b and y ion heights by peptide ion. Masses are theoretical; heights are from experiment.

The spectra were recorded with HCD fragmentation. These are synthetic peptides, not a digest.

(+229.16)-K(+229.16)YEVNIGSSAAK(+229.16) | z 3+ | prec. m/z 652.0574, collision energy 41
546.8263 / 100 "b5²⁺"
440.2707 / 86 "b3²⁺"
376.2757 / 46 "y1"
749.4355 / 43 "y6"
447.3128 / 33 "y2"
489.8049 / 28 "b4²⁺"
518.3500 / 18 "y3"
605.3820 / 18 "y4"
692.4140 / 15 "y5"
631.8791 / 14 "b7²⁺"
879.5340 / 11 "b3"
587.4281 / 10 "b1"
603.3683 / 9 "b6²⁺"
1092.6454 / 9 "b5"
675.3951 / 8 "b8²⁺"
294.2177 / 7 "b1²⁺"
375.7494 / 7 "b2²⁺"
862.5195 / 6 "y7"
978.6024 / 6 "b4"
976.5625 / 5 "y8"
718.9111 / 3 "b9²⁺"
538.3191 / 2 "y9²⁺"
754.4297 / 2 "b10²⁺"
1075.6309 / 2 "y9"
1367.7368 / 2 "y11"
1205.7294 / 1 "b6"

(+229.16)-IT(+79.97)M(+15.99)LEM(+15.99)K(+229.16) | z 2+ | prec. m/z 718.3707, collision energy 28
343.2543 / 100 "b1"
524.2683 / 70 "b2"
912.4732 / 56 "y5"
376.2757 / 48 "y1"
523.3112 / 33 "y2"
652.3537 / 32 "y3"
765.4378 / 26 "y4"
1060.4657 / 4 "b6"

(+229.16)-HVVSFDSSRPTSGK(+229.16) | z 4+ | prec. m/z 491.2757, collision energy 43
367.2291 / 100 "b1"
466.2975 / 44 "b2"
524.8011 / 23 "y8²⁺"
718.4297 / 21 "y5"
582.3145 / 18 "y9²⁺"
699.3647 / 14 "y11²⁺"
520.3292 / 8 "y3"
184.1182 / 7 "b1²⁺"
655.8488 / 6 "y10²⁺"
433.2972 / 5 "y2"
565.3660 / 5 "b3"
621.3769 / 5 "y4"
376.2757 / 4 "y1"
233.6524 / 3 "b2²⁺"
359.7185 / 3 "y5²⁺"
652.3979 / 3 "b4"
481.2850 / 2 "y7²⁺"
748.8990 / 2 "y12²⁺"
326.7026 / 1 "b4²⁺"

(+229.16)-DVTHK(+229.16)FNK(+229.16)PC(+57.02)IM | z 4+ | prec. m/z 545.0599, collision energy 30
545.3132 / 100 "b3"
553.3380 / 63 "b8³⁺"
544.9755 / 22 "y9³⁺"
639.0324 / 9 "b10³⁺"
347.2149 / 8 "b5³⁺"
520.2258 / 8 "y4"
434.2520 / 6 "b7³⁺"
341.6897 / 4 "b4²⁺"
150.0583 / 3 "y1"
396.2377 / 3 "b6³⁺"
520.3187 / 3 "b5²⁺"
676.7271 / 3 "b11³⁺"
263.1424 / 2 "y2"
345.1971 / 2 "b1"
650.8743 / 2 "b7²⁺"
444.2656 / 1 "b2"
748.4301 / 1 "y8²⁺"

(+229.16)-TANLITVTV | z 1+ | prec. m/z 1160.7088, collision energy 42
516.2979 / 100 "b3"
629.3820 / 36 "b4"
402.2550 / 33 "b2"
331.2179 / 27 "b1"
742.4661 / 11 "b5"
843.5137 / 3 "b6"
219.1339 / 1 "y2"

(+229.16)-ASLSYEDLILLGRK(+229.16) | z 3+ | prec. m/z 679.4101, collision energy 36
521.3709 / 100 "y7²⁺"
995.4883 / 89 "b7"
868.5114 / 33 "y13²⁺"
1108.5724 / 33 "b8"
376.2757 / 23 "y1"
588.3555 / 21 "b4"
768.4534 / 19 "y11²⁺"
301.2073 / 17 "b1"
815.5665 / 17 "y5"
578.8844 / 16 "y8²⁺"
751.4188 / 14 "b5"
1221.6565 / 14 "b9"
388.2393 / 13 "b2"
501.3234 / 13 "b3"
824.9954 / 13 "y12²⁺"
880.4614 / 12 "b6"
702.4824 / 10 "y4"
589.3983 / 9 "y3"
928.6505 / 8 "y6"
408.2869 / 7 "y5²⁺"
830.9772 / 7 "b13²⁺"
464.8289 / 6 "y6²⁺"
724.9374 / 6 "y10²⁺"
1041.7346 / 6 "y7"
1156.7615 / 6 "y8"
1285.8041 / 6 "y9"
1448.8674 / 6 "y10"
1535.8994 / 6 "y11"
1334.7405 / 5 "b10"
351.7448 / 4 "y4²⁺"
643.4057 / 4 "y9²⁺"
295.2028 / 2 "y3²⁺"
266.6920 / 1 "y2²⁺"

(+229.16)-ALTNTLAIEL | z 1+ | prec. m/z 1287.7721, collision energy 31
914.5508 / 100 "b7"
843.5137 / 60 "b6"
730.4297 / 52 "b5"
1027.6349 / 45 "b8"
629.3820 / 26 "b4"
414.2914 / 25 "b2"
1156.6775 / 23 "b9"
515.3391 / 19 "b3"
301.2073 / 17 "b1"

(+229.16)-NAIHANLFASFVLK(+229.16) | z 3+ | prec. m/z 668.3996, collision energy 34
425.7403 / 100 "b6²⁺"
482.2823 / 66 "b7²⁺"
489.3598 / 39 "y2"
588.4282 / 26 "y3"
822.5287 / 26 "y5"
376.2757 / 24 "y1"
555.8165 / 24 "b8²⁺"
333.2003 / 23 "b4²⁺"
893.5658 / 22 "y6"
591.3351 / 19 "b9²⁺"
368.7188 / 17 "b5²⁺"
528.3343 / 16 "b3"
735.4966 / 15 "y4"
1040.6342 / 13 "y7"
634.8511 / 9 "b10²⁺"
665.3932 / 8 "b4"
415.2502 / 4 "b2"
850.4733 / 3 "b6"
708.3853 / 2 "b11²⁺"
757.9195 / 2 "b12²⁺"
963.5573 / 2 "b7"
1153.7183 / 2 "y8"
1267.7612 / 2 "y9"

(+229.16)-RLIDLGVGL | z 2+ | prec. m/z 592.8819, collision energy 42
364.2368 / 100 "b4²⁺"
449.2896 / 44 "b6²⁺"
189.1234 / 24 "y2"
132.1019 / 17 "y1"
897.5719 / 16 "b6"
727.4664 / 15 "b4"
420.7789 / 9 "b5²⁺"
386.2713 / 7 "b1"
498.8238 / 5 "b7²⁺"
527.3345 / 5 "b8²⁺"
840.5505 / 3 "b5"
612.4395 / 2 "b3"
288.1918 / 1 "y3"
996.6403 / 1 "b7"
1053.6617 / 1 "b8"

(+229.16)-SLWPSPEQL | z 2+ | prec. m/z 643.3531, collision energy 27
800.4504 / 100 "b5"
616.3656 / 69 "b3"
486.2558 / 47 "y4"
1026.5458 / 29 "b7"
670.3406 / 22 "y6"
260.1605 / 18 "y2"
430.2863 / 12 "b2"
713.4184 / 4 "b4"
1154.6044 / 4 "b8"

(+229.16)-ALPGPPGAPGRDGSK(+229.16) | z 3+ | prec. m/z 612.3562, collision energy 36
711.3885 / 100 "y13²⁺"
414.2914 / 46 "b2"
301.2073 / 40 "b1"
568.3656 / 21 "b4"
634.3514 / 16 "y11²⁺"
767.9306 / 15 "y14²⁺"
520.3292 / 12 "y3"
662.8622 / 12 "y12²⁺"
635.3562 / 8 "y4"
890.5297 / 7 "b8"
473.2694 / 6 "y7²⁺"
585.8251 / 6 "y10²⁺"
658.3696 / 5 "b12²⁺"
1170.6428 / 5 "y10"
376.2757 / 4 "y1"
945.5315 / 4 "y7"
600.8561 / 3 "b11²⁺"
819.4926 / 3 "b7"
508.7880 / 2 "y8²⁺"
537.2987 / 2 "y9²⁺"
1324.7170 / 2 "y12"
1421.7699 / 2 "y13"
463.3078 / 1 "y2"
511.3441 / 1 "b3"
730.3964 / 1 "b14²⁺"
1016.5686 / 1 "y8"
1073.5901 / 1 "y9"

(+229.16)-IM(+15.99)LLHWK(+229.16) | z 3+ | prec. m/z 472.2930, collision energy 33
562.3550 / 100 "y2"
376.2757 / 47 "y1"
350.2106 / 39 "y3²⁺"
603.3737 / 31 "b3"
716.4578 / 26 "b4"
699.4139 / 20 "y3"
490.2897 / 18 "b2"
427.2620 / 11 "b5²⁺"
343.2543 / 7 "b1"
853.5167 / 3 "b5"
406.7527 / 2 "y4²⁺"
520.3016 / 2 "b6²⁺"
536.8124 / 1 "y6²⁺"
812.4980 / 1 "y4"